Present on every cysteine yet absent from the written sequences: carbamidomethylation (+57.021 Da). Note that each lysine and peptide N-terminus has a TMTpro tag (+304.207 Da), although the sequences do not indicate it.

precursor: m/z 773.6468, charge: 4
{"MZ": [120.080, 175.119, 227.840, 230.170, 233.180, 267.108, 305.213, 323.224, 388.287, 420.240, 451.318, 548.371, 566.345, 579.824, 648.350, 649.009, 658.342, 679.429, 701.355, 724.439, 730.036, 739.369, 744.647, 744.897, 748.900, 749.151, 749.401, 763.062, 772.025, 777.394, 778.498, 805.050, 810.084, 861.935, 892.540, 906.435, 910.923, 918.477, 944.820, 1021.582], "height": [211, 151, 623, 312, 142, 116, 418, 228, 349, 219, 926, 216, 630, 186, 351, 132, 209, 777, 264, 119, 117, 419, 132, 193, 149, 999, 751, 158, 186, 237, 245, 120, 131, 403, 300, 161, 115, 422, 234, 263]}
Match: DLDEEGS[+79.9663]EKELHENVLDK - 99%
Modified residues: phosphorylation on S7
Chemical formula: C111[13C]21H215N26[15N]6O49P
Mass error: +0.0 ppm
Explained intensity: 64%
Bonds covered: 12 of 17
From protein: 17S U2 SnRNP complex component HTATSF1 (HTATSF1, O43719)
Observed mass: 3090.558 Da
Order taken from the database: L2-D3, G6-E10
Peak labels:
267.108,int HE
305.213,intact tag
420.240,b1
451.318,y1
566.345,y2
579.824,y7^2+
648.350,b3
679.429,y3
749.151,p-H3PO4^4+
749.401,a4
772.025,b14^3+
777.394,b4
778.498,y4
805.050,b15^3+
861.935,b10-H3PO4^2+
892.540,y5
906.435,b5
910.923,b10^2+
918.477,b11-H3PO4^2+
1021.582,y6

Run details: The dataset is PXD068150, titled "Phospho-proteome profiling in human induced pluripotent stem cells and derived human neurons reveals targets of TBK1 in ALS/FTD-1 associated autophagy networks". Sample from Homo sapiens. Recorded for this sample: method: TMTpro 18-plex, Orbitrap HCD MS2. Protein digestion was performed with trypsin. Precursors were fragmented using HCD.